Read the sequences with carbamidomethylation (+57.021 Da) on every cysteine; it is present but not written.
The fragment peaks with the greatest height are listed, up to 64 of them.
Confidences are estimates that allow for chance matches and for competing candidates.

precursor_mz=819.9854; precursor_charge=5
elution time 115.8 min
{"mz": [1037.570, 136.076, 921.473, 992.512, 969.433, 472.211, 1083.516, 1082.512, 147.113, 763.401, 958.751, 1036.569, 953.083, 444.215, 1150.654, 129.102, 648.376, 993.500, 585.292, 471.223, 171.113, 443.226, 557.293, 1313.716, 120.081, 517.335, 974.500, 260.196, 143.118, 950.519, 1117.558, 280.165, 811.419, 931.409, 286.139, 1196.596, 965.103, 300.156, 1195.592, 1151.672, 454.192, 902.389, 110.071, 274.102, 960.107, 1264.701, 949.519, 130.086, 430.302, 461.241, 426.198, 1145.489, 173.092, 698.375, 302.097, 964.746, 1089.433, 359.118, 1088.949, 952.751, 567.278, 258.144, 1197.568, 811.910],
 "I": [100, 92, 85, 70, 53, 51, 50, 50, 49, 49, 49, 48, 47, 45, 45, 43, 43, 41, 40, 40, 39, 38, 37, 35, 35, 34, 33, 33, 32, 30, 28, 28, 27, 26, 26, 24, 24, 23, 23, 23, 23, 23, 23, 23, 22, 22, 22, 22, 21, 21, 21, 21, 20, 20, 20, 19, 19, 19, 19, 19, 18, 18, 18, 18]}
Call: LGDGELLFECAGHKDSVTCAGFSHDSTLVATGDMSGLLK
Reliability: 90%
Theoretical neutral mass: 4094.9024 Da
Matched intensity: 44%
Bonds covered: 15 of 38
Protein's organism: Mus musculus
Order not fixed by the main ion series: L1-G2, G4-E5, F8-E9, C10-T27, L28-V29, T31-G32, G36-L37
Assignments: 147.113: y1 | 260.196: y2 | 430.302: y4 | 517.335: y5 | 648.376: y6 | 763.401: y7 | 921.473: y9 | 461.241: y9++ | 992.512: y10 | 171.113: b2 | 286.139: b3 | 472.211: b5 | 585.292: b6 | 698.375: b7 | 974.500: b9 | 964.746: b27+++ | 129.102: y1-H2O | 130.086: y1-NH3 | 454.192: b5-H2O | 567.278: b6-H2O | 143.118: a2 | 258.144: a3 | 557.293: a6 | 274.102: int. TGD | 300.156: int. GEL | 302.097: int. DGE | 359.118: int. GDGE | 110.071: immonium H | 120.081: immonium F

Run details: Source organism: Mus musculus. The protease here was trypsin. Instrument: Orbitrap Exploris 480, HCD.